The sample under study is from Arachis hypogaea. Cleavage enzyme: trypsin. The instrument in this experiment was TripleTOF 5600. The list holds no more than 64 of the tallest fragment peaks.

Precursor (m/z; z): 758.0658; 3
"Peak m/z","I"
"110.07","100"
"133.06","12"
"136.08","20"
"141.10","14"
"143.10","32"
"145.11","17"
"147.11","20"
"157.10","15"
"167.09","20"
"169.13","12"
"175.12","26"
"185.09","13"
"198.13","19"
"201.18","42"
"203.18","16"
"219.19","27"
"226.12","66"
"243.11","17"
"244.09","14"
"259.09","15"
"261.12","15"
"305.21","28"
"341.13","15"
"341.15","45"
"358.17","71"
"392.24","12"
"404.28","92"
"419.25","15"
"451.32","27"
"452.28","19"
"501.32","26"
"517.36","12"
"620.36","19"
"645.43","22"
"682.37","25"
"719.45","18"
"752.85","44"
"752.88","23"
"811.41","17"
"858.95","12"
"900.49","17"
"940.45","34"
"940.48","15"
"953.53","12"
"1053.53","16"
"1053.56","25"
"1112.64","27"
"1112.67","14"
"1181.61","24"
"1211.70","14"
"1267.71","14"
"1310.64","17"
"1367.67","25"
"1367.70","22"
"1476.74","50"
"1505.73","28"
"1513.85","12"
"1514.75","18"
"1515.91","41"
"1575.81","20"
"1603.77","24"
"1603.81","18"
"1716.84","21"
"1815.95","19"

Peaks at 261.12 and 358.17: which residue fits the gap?
The separation is 97.05, consistent with proline (P) at residue mass 97.05.

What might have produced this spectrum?
[iTRAQ8plex]-VYDEELQEGHVLVVPQN - confident

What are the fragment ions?
  110.07 immonium H
  133.06 y(1)
  136.08 immonium Y
  198.13 int. PQ-CO
  226.12 int. PQ
  243.11 y(2)-H2O
  244.09 y(2)-NH3
  259.09 int. EE
  261.12 y(2)
  341.15 y(3)-NH3
  358.17 y(3)
  404.28 b(1)
  682.37 b(3)
  752.85 b(10) 2+
  811.41 b(4)
  858.95 b(12) 2+
  940.45 b(5)
  1053.53 b(6)
  1181.61 b(7)
  1310.64 b(8)
  1367.67 b(9)
  1603.81 b(11)
  1716.84 b(12)
  1815.95 b(13)

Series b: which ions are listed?
b1, b3, b4, b5, b6, b7, b8, b9, b10, b11, b12 and b13.

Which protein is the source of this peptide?
Arachin Ahy-2 (Q647H3), residues 443 to 459 (other genes whose proteins hold it: 12).

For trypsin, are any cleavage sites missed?
No site was missed.

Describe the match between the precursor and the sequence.
The deviation from the calculated m/z of 758.0636 is +2.9 ppm.